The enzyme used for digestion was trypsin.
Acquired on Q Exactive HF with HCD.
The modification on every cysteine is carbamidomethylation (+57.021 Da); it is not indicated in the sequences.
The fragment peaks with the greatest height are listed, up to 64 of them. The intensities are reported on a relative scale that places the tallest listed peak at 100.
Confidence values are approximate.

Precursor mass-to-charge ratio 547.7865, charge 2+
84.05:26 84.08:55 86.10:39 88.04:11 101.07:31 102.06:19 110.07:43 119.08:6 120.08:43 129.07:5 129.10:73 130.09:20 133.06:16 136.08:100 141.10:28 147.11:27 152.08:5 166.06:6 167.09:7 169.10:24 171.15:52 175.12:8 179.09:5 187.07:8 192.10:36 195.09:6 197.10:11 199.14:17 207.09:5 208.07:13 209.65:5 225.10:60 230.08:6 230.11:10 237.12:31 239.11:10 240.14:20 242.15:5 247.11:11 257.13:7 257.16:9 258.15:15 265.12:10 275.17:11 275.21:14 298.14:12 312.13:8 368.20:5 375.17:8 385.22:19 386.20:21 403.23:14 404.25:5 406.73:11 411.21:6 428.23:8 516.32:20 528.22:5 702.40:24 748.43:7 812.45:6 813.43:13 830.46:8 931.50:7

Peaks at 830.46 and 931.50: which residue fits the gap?
Here the gap is 101.04, a match for threonine (T) with its residue mass of 101.05.

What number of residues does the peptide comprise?
Residue count: 8.

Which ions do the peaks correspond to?
y1 +K = 147.11 | y2 +Q = 275.17 | y3 +Q = 403.23 | y4 +I = 516.32 | y5 +W = 702.40 | y6 +Q = 830.46 | y7 +T = 931.50 | b2 +YT = 265.12 | y1-H2O = 129.10 | y1-NH3 = 130.09 | y2-H2O = 257.16 | y2-NH3 = 258.15 | y3-H2O = 385.22 | y6-NH3 = 813.43 | b2-H2O = 247.11 | b3-H2O = 375.17 | a2 = 237.12 | internal QWI = 428.23 | imm. Q-NH3 = 84.05 | imm. K-NH3 = 84.08 | imm. L/I = 86.10 | imm. Q = 101.07 | imm. Y = 136.08

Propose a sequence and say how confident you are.
YTQWIQQK
Probability correct: 0.99

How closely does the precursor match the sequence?
Computed m/z 547.7851, giving +2.6 ppm error.

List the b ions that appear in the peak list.
b2.